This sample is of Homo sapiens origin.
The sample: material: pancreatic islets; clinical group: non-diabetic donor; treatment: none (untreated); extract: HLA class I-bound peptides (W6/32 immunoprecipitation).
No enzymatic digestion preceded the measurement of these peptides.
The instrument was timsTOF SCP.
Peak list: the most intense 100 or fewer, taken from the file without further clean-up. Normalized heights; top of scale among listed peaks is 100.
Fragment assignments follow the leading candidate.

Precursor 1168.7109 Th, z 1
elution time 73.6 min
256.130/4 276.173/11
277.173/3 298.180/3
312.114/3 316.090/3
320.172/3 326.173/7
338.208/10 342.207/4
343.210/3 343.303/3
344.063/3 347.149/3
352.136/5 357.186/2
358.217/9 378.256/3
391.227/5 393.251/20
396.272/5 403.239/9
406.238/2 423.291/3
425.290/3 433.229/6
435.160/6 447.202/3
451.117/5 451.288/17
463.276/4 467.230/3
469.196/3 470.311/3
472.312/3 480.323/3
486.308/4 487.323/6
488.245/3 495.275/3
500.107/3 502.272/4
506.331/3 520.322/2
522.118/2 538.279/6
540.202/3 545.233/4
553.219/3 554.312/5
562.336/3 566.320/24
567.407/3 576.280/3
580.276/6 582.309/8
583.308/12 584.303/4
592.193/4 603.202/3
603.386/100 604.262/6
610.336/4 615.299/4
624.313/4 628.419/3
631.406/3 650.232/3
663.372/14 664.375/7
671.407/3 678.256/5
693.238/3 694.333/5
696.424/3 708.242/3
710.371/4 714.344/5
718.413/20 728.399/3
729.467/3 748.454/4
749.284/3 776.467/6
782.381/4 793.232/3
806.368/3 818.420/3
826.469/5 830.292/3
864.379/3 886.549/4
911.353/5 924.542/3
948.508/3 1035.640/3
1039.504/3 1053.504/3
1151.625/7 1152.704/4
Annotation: 393.25 = y3 +FKV, 506.33 = y4 +I, 603.39 = y5 +P, 718.41 = y6 +D, 338.21 = b3 +[-17.0265]-QLI, 451.29 = b4 +L, 566.32 = b5 +D, 663.37 = b6 +P, 776.47 = b7 +I, 423.29 = a4, 748.45 = a7, 326.17 = int LDP, 342.21 = int ILD, 358.22 = int PIF, 486.31 = int PIFK, 664.38 = b6 isotope
Call: [-17.0265]-QLILDPIFKV (confidence 0.99)
Modifications: cyclisation to pyroglutamate on the N-terminus
Molecular formula: C58H93N11O14
Monoisotopic mass: 1167.6903 Da
Precursor mass error: +11.4 ppm
Matched intensity: 44%
Bond coverage: 5 of 9
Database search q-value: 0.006
Protein: Elongation factor 2 (EEF2, P13639)
Protein positions: 291-300
Protein's organism: Homo sapiens
Observed mass: 1167.704 Da